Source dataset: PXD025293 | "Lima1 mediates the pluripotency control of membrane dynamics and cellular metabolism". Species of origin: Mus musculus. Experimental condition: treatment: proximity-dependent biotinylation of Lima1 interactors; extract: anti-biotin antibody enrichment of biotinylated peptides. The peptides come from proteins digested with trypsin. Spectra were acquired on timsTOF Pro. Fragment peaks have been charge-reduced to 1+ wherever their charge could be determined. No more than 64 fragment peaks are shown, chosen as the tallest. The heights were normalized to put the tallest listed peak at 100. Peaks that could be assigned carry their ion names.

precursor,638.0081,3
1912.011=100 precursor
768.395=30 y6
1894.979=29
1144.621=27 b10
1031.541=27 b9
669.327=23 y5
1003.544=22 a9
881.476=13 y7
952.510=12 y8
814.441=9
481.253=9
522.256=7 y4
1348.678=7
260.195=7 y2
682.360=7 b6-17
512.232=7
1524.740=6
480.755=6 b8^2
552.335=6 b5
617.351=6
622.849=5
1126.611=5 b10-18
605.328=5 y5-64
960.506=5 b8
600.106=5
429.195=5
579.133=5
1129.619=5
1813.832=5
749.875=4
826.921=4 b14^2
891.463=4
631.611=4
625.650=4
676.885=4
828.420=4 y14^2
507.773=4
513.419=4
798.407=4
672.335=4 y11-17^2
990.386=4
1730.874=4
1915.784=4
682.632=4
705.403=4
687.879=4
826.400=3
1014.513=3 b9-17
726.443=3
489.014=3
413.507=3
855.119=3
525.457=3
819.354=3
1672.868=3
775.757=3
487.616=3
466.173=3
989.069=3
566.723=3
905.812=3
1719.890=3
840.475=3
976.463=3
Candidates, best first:
* KKGTHFNFAIVFM[+15.9949]DLK - almost certain, 99%
Formula: C90H138N22O22S
Theoretical neutral mass: 1911.0077 Da
Error: -2.7 ppm
Matched intensity: 60%
Bonds covered: 8 of 15
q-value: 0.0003
Order not shown by the fragments: G3-H5, F6-F8, M13-D14, L15-K16